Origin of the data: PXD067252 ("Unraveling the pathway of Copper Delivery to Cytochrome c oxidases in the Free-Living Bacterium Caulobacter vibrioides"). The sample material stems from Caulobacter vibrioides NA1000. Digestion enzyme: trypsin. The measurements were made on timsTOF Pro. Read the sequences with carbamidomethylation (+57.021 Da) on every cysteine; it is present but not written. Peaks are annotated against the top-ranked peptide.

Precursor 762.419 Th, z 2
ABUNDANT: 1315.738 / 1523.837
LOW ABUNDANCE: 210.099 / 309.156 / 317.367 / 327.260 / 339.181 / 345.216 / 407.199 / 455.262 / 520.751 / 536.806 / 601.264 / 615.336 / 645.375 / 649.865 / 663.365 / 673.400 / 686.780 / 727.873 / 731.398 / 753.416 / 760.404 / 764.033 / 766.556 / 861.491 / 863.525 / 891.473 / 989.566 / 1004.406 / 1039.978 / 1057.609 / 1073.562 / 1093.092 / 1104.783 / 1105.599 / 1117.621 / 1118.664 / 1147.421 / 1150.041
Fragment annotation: 1315.738 y11+; 861.491 y7+; 649.865 y11-NH3++; 407.199 b4+; 760.404 b7+; 753.416 prec-H2O++; 663.365 b6+; 1117.621 y9+; 989.566 y8+; 1073.562 b10+
What it could be: {"AHPTQKPEALLYR": "98%"}
PTMs: none | Monoisotopic mass: 1522.8256 Da | Matched intensity: 42% | Bond coverage: 6 of 12 | Organism: Caulobacter vibrioides | Precursor neutral mass: 1522.823 Da | Order not fixed by the main ion series: A1-H2, P3-T4, E8-L10, L11-R13